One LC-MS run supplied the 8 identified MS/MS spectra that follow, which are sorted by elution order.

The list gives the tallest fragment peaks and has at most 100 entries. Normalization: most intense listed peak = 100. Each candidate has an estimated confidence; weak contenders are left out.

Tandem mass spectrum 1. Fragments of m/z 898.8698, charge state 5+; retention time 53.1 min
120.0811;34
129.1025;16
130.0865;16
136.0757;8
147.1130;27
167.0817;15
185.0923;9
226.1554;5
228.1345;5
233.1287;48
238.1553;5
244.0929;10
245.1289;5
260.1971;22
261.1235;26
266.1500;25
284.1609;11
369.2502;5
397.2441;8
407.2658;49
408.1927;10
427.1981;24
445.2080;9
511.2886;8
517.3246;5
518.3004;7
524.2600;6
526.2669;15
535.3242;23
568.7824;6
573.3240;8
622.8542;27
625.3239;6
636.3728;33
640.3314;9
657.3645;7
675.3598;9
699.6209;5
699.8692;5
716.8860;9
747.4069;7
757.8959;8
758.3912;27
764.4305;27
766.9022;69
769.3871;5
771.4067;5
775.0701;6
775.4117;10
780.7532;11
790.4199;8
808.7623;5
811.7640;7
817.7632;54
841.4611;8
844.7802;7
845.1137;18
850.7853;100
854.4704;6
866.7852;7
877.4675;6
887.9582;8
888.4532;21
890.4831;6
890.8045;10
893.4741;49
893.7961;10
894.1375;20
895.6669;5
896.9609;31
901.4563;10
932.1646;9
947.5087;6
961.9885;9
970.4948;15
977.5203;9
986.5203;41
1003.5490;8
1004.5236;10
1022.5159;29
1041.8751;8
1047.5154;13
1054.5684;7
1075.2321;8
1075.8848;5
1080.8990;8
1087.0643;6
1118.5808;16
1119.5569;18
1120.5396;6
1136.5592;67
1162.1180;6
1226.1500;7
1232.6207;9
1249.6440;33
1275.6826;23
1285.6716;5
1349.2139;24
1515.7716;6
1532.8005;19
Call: KPAKAESKSFAVGMFKGQLTTDQVFPYPSVLNEEQTQFLK as its M+1 isotope (strong, 90%)
Formula: C205H318N50O61S; Cleavages seen: 23 of 39; Protein match: Very long-chain specific acyl-CoA dehydrogenase, mitochondrial (ACADVL, P49748)
Peaks accounted for: 147.1130 y1, 260.1971 y2, 407.2658 y3, 535.3242 y4, 636.3728 y5, 764.4305 y6, 893.4741 y7, 1022.5159 y8, 1136.5592 y9, 568.7824 y9 2+, 1249.6440 y10, 625.3239 y10 2+, 1532.8005 y13, 766.9022 y13 2+, 896.9609 y15 2+, 970.4948 y16 2+, 226.1554 b2, 573.3240 b11 2+, 622.8542 b12 2+, 716.8860 b14 2+, 790.4199 b15 2+, 854.4704 b16 2+, 1003.5490 b19 2+, 1162.1180 b22 2+, 775.0701 b22 3+, 1226.1500 b23 2+, 817.7632 b23 3+, 1275.6826 b24 2+, 850.7853 b24 3+, 1349.2139 b25 2+, 932.1646 b26 3+, 986.5203 b27 3+, 1080.8990 b30 3+, 129.1025 y1-H2O, 130.0865 y1-NH3, 518.3004 y4-NH3, 747.4069 y6-NH3, 1232.6207 y10-NH3, 1515.7716 y13-NH3, 757.8959 y13-H2O 2+, 758.3912 y13-NH3 2+, 887.9582 y15-H2O 2+, 888.4532 y15-NH3 2+, 961.9885 y16-NH3 2+, 167.0817 int. PS-H2O, 185.0923 int. PS, 228.1345 int. QV, 233.1287 int. PY-CO, 244.0929 int. DQ, 245.1289 int. FP, 261.1235 int. PY, 266.1500 int. PSV-H2O, 284.1609 int. PSV, 397.2441 int. PSVL, 408.1927 int. FPY, 445.2080 int. PYPS, 511.2886 int. PSVLN, 640.3314 int. PSVLNE, 657.3645 int. PYPSVL, 120.0811 imm F, 136.0757 imm Y, 775.4117 b22 3+ iso1

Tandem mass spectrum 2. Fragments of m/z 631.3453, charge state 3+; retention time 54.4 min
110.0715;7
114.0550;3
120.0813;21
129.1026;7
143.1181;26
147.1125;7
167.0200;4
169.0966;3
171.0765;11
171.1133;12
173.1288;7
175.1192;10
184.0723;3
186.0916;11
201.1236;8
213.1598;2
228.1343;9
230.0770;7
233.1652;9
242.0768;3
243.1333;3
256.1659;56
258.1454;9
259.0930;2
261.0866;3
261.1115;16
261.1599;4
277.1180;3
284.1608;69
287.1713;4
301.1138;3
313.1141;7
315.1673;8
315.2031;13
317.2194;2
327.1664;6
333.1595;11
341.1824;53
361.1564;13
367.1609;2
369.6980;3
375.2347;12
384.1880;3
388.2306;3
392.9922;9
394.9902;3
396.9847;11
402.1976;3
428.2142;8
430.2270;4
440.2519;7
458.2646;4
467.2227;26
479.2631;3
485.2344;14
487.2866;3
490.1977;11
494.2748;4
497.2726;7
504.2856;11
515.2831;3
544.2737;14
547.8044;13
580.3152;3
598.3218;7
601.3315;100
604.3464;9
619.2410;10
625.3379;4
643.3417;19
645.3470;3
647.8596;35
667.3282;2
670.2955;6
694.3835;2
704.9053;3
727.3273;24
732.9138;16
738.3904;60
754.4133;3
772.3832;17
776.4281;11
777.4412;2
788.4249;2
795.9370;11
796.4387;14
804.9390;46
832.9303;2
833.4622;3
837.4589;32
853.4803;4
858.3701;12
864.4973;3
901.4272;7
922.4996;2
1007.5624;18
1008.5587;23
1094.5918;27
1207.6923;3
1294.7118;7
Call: (+42.01)-AGLGSGLSLSGLVHPELSR (very strong, 99%)
Formula: C82H138N24O27; Cleavages seen: 15 of 18; Protein match: Very long-chain specific acyl-CoA dehydrogenase, mitochondrial (ACADVL, P49748)
Peaks accounted for: 175.1192 y1, 375.2347 y3, 601.3315 y5, 738.3904 y6, 369.6980 y6 2+, 837.4589 y7, 1007.5624 y9, 1094.5918 y10, 547.8044 y10 2+, 604.3464 y11 2+, 1294.7118 y12, 647.8596 y12 2+, 732.9138 y14 2+, 776.4281 y15 2+, 804.9390 y16 2+, 114.0550 b1, 171.0765 b2, 284.1608 b3, 341.1824 b4, 428.2142 b5, 485.2344 b6, 598.3218 b7, 795.9370 y16-H2O 2+, 467.2227 b6-H2O, 580.3152 b7-H2O, 256.1659 a3, 625.3379 p-H2O 3+, 143.1181 int. GL-CO, 171.1133 int. GL, 173.1288 int. LS-CO, 201.1236 int. LS, 213.1598 int. LV, 228.1343 int. GLG, 243.1333 int. EL, 258.1454 int. LGS, 315.1673 int. GLGS, 110.0715 imm H, 796.4387 y16-H2O 2+ iso1

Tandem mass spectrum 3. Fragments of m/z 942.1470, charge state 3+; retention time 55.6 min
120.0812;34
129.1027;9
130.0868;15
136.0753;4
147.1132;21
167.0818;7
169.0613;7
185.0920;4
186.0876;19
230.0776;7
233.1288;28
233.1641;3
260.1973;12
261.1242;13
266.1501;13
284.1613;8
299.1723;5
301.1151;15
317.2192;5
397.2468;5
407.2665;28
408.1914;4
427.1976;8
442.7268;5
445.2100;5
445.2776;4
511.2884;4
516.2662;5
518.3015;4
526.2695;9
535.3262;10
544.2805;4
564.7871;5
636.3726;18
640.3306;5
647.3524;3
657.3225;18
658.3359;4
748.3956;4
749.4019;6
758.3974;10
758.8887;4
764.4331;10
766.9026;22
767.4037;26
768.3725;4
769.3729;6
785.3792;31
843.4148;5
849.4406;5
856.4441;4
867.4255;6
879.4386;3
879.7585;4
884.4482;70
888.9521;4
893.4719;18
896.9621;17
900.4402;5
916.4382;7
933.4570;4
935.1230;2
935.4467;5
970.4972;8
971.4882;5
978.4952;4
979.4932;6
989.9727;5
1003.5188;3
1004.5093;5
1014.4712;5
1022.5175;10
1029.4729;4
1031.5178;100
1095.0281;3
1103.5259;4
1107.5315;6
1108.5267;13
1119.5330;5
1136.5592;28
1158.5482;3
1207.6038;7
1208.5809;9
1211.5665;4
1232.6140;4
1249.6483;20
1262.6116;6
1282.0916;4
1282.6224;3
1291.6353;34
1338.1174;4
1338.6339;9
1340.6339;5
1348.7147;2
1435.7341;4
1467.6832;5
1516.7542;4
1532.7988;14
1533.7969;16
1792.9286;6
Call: (+42.01)-GQLTTDQVFPYPSVLNEEQTQFLK (strong, 90%)
Formula: C128H194N30O42; Cleavages seen: 15 of 23; Protein match: Very long-chain specific acyl-CoA dehydrogenase, mitochondrial (ACADVL, P49748)
Peaks accounted for: 147.1132 y1, 260.1973 y2, 407.2665 y3, 535.3262 y4, 636.3726 y5, 764.4331 y6, 893.4719 y7, 1022.5175 y8, 1136.5592 y9, 1249.6483 y10, 1348.7147 y11, 1435.7341 y12, 1532.7988 y13, 766.9026 y13 2+, 1792.9286 y15, 896.9621 y15 2+, 970.4972 y16 2+, 129.1027 y1-H2O, 130.0868 y1-NH3, 518.3015 y4-NH3, 1004.5093 y8-H2O, 1119.5330 y9-NH3, 1232.6140 y10-NH3, 758.3974 y13-NH3 2+, 867.4255 b8-H2O, 266.1501 int. PSV-H2O, 284.1613 int. PSV, 397.2468 int. PSVL, 408.1914 int. FPY, 445.2100 int. PYPS, 511.2884 int. PSVLN, 544.2805 int. PYPSV, 640.3306 int. PSVLNE, 120.0812 imm F, 136.0753 imm Y, 767.4037 y13 2+ iso1, 1533.7969 y13 iso1

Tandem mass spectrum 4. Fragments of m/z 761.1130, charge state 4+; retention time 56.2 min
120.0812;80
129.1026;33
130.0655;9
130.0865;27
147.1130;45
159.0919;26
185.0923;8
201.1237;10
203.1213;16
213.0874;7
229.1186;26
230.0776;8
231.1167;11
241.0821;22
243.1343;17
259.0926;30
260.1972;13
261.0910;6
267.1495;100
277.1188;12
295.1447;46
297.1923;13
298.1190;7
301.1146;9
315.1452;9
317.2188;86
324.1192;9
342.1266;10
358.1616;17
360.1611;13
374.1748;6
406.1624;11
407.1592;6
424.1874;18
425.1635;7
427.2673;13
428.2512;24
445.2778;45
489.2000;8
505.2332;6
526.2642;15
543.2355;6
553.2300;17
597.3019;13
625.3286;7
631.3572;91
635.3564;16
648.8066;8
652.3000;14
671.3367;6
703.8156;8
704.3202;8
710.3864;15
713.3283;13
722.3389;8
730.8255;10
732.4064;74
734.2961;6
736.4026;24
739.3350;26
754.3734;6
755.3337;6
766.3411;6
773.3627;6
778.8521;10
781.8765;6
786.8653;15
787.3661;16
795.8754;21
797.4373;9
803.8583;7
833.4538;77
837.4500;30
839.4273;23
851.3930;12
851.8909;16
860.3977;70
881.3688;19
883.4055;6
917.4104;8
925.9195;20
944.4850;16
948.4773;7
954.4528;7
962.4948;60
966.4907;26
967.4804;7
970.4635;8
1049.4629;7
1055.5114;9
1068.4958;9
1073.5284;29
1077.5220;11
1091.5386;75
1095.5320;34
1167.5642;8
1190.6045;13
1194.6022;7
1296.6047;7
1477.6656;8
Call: FFEEVNDPAKNDALEMVEETTWQGLK as its M+1 isotope (strong, 90%)
Formula: C135H202N32O46S; Cleavages seen: 21 of 25; Protein match: Very long-chain specific acyl-CoA dehydrogenase, mitochondrial (ACADVL, P49748)
Peaks accounted for: 147.1130 y1, 260.1972 y2, 317.2188 y3, 445.2778 y4, 631.3572 y5, 732.4064 y6, 833.4538 y7, 962.4948 y8, 1091.5386 y9, 1190.6045 y10, 295.1447 b2, 424.1874 b3, 553.2300 b4, 652.3000 b5, 766.3411 b6, 881.3688 b7, 1049.4629 b9, 703.8156 b12 2+, 1477.6656 b13, 739.3350 b13 2+, 795.8754 b14 2+, 860.3977 b15 2+, 925.9195 b16 2+, 129.1026 y1-H2O, 130.0865 y1-NH3, 427.2673 y4-H2O, 428.2512 y4-NH3, 944.4850 y8-H2O, 1073.5284 y9-H2O, 730.8255 b13-NH3 2+, 786.8653 b14-H2O 2+, 787.3661 b14-NH3 2+, 851.3930 b15-H2O 2+, 851.8909 b15-NH3 2+, 917.4104 b16-NH3 2+, 267.1495 a2, 185.0923 int. DP-CO, 201.1237 int. EV-CO, 203.1213 int. MV-CO, 213.0874 int. DP, 229.1186 int. EV, 230.0776 int. ND, 231.1167 int. MV, 241.0821 int. EE-H2O, 243.1343 int. LE, 259.0926 int. EE, 261.0910 int. EM, 277.1188 int. FE, 297.1923 int. PAK, 301.1146 int. NDA, 315.1452 int. WQ, 358.1616 int. EEV, 360.1611 int. EMV, 374.1748 int. LEM, 406.1624 int. FEE, 489.2000 int. EMVE, 505.2332 int. FEEV, 526.2642 int. PAKND, 597.3019 int. PAKNDA, 120.0812 imm F, 159.0919 imm W, 704.3202 b12 2+ iso1

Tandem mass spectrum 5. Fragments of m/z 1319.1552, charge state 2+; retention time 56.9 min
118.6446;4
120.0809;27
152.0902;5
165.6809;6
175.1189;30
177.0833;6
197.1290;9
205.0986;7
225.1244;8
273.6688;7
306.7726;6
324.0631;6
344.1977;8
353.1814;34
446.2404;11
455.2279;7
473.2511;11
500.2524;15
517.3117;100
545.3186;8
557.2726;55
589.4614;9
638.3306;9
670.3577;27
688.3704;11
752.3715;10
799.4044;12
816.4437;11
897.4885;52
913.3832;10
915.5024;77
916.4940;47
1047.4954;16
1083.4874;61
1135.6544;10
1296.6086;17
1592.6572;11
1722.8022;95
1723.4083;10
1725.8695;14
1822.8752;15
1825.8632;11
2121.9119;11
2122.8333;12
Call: ELGAFGLQVPSELGGVGLC(+57.02)N(+0.98)TQYAR (strong, 85%)
Formula: C115H181N31O38S; Cleavages seen: 7 of 24; Protein match: Very long-chain specific acyl-CoA dehydrogenase, mitochondrial (ACADVL, P49748)
Peaks accounted for: 175.1189 y1, 638.3306 y5, 913.3832 y7, 1083.4874 y9, 1296.6086 y12, 1722.8022 y16, 688.3704 b7, 915.5024 b9, 225.1244 b2-H2O, 353.1814 b4-H2O, 500.2524 b5-H2O, 557.2726 b6-H2O, 670.3577 b7-H2O, 799.4044 b8-NH3, 897.4885 b9-H2O, 197.1290 int. VP, 205.0986 int. FG, 446.2404 int. FGLQ, 120.0809 imm F

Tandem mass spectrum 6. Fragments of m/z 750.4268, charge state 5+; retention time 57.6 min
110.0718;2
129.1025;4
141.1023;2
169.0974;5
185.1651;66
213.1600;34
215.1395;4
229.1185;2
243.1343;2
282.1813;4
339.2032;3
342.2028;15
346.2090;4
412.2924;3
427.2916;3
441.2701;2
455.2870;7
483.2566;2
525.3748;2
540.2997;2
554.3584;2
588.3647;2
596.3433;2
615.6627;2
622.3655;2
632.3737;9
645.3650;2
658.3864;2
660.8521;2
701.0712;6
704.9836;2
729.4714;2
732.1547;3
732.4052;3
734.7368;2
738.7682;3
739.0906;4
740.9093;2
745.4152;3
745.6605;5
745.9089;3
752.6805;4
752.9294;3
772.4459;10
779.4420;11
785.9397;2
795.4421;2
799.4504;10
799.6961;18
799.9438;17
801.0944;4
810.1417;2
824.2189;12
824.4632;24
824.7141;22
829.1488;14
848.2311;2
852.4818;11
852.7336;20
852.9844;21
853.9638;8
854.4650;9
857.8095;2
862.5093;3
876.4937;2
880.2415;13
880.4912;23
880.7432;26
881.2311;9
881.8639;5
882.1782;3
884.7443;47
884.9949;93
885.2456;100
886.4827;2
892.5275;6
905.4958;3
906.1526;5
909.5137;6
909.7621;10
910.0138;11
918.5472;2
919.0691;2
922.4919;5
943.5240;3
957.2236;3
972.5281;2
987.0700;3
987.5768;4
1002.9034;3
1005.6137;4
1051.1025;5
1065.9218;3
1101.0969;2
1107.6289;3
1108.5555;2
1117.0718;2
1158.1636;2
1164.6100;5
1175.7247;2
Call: LVEIVGMHDLGVGITLGAHQSIGFKGILLFGTKAQK (very strong, 99%)
Formula: C172H283N45O46S; Cleavages seen: 20 of 35; Protein match: Very long-chain specific acyl-CoA dehydrogenase, mitochondrial (ACADVL, P49748)
Peaks accounted for: 346.2090 y3, 632.3737 y6, 779.4420 y7, 892.5275 y8, 1005.6137 y9, 1175.7247 y11, 588.3647 y11 2+, 918.5472 y17 2+, 987.0700 y18 2+, 658.3864 y18 3+, 1051.1025 y20 2+, 701.0712 y20 3+, 738.7682 y21 3+, 1158.1636 y22 2+, 772.4459 y22 3+, 810.1417 y23 3+, 829.1488 y24 3+, 957.2236 y28 3+, 1002.9034 y29 3+, 213.1600 b2, 342.2028 b3, 455.2870 b4, 554.3584 b5, 1164.6100 b11, 660.8521 b13 2+, 824.4632 b16 2+, 129.1025 y1-H2O, 185.1651 a2, 427.2916 a4, 412.2924 int. KGIL, 441.2701 int. VEIV, 110.0718 imm H, 987.5768 y18 2+ iso1

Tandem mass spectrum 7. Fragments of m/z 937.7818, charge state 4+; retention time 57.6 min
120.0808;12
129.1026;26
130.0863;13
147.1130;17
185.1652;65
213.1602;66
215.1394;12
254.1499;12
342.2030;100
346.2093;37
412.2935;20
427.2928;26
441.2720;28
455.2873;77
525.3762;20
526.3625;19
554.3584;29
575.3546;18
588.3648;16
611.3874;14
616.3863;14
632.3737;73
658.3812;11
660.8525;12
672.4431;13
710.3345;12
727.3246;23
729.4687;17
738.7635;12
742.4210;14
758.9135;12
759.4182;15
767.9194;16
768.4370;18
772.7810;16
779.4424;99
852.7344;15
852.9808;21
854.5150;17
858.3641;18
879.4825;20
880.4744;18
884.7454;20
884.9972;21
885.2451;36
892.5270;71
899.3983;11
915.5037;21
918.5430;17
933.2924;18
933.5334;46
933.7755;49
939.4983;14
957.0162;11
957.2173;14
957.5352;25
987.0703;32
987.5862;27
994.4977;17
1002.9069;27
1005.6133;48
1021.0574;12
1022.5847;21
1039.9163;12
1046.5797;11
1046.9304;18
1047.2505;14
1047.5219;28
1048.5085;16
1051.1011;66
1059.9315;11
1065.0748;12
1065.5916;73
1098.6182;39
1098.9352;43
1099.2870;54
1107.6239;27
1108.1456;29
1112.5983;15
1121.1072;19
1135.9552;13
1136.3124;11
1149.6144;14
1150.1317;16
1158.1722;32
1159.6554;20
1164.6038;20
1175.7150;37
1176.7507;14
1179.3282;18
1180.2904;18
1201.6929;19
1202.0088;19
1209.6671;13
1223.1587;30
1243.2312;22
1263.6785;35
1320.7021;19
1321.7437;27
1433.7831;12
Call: LVEIVGMHDLGVGITLGAHQSIGFKGILLFGTKAQK (very strong, 99%)
Formula: C172H283N45O46S; Cleavages seen: 29 of 35; Protein match: Very long-chain specific acyl-CoA dehydrogenase, mitochondrial (ACADVL, P49748)
Peaks accounted for: 147.1130 y1, 346.2093 y3, 575.3546 y5, 632.3737 y6, 779.4424 y7, 892.5270 y8, 1005.6133 y9, 1175.7150 y11, 588.3648 y11 2+, 854.5150 y16 2+, 918.5430 y17 2+, 987.0703 y18 2+, 658.3812 y18 3+, 1022.5847 y19 2+, 1051.1011 y20 2+, 1107.6239 y21 2+, 738.7635 y21 3+, 1158.1722 y22 2+, 1243.2312 y24 2+, 957.2173 y28 3+, 1002.9069 y29 3+, 1046.5797 y30 3+, 1065.5916 y31 3+, 1098.6182 y32 3+, 1136.3124 y33 3+, 1179.3282 y34 3+, 884.7454 y34 4+, 213.1602 b2, 342.2030 b3, 455.2873 b4, 554.3584 b5, 611.3874 b6, 742.4210 b7, 879.4825 b8, 994.4977 b9, 1164.6038 b11, 1263.6785 b12, 1320.7021 b13, 660.8525 b13 2+, 1433.7831 b14, 767.9194 b15 2+, 852.9808 b17 2+, 957.0162 b19 2+, 1021.0574 b20 2+, 1121.1072 b22 2+, 1149.6144 b23 2+, 1223.1587 b24 2+, 129.1026 y1-H2O, 130.0863 y1-NH3, 987.5862 y9-H2O, 758.9135 b15-H2O 2+, 1112.5983 b22-NH3 2+, 185.1652 a2, 427.2928 a4, 526.3625 a5, 933.2924 p-H2O 4+, 933.5334 p-NH3 4+, 215.1394 int. IT, 412.2935 int. KGIL, 441.2720 int. VEIV, 120.0808 imm F, 759.4182 b15-H2O 2+ iso1, 884.9972 y34 4+ iso1, 885.2451 y34 4+ iso2

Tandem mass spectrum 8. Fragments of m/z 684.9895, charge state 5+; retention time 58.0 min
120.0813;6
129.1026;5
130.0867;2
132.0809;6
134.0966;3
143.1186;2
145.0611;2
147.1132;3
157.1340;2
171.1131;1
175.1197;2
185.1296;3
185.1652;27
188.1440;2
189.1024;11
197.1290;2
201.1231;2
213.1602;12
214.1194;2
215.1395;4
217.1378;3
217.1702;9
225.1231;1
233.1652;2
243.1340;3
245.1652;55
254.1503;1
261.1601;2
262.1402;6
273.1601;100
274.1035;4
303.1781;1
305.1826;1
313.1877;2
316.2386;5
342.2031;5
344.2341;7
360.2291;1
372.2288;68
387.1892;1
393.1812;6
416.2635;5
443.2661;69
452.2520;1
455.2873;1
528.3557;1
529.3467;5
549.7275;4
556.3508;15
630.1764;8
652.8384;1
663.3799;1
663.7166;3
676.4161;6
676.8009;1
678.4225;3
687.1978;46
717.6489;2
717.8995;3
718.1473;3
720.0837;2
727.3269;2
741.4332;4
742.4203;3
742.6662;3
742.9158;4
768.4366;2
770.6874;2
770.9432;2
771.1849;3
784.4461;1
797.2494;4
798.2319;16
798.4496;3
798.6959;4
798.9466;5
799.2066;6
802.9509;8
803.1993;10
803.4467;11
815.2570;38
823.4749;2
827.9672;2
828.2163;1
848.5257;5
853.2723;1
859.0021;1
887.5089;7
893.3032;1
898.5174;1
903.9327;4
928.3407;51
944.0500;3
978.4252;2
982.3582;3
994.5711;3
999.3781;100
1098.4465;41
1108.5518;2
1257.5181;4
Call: LVEIVGMHDLGVGITLGAHQSIGFKGILLFGTK (strong, 90%)
Formula: C158H258N40O42S; Cleavages seen: 15 of 32; Protein match: Very long-chain specific acyl-CoA dehydrogenase, mitochondrial (ACADVL, P49748)
Peaks accounted for: 147.1132 y1, 305.1826 y3, 452.2520 y4, 678.4225 y6, 848.5257 y8, 823.4749 y15 2+, 859.0021 y16 2+, 887.5089 y17 2+, 944.0500 y18 2+, 994.5711 y19 2+, 663.3799 y19 3+, 720.0837 y21 3+, 213.1602 b2, 342.2031 b3, 455.2873 b4, 742.4203 b7, 129.1026 y1-H2O, 130.0867 y1-NH3, 185.1652 a2, 120.0813 imm F, 663.7166 y19 3+ iso1

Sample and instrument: The sample was taken from Homo sapiens. The protease here was trypsin. Fragmentation by HCD.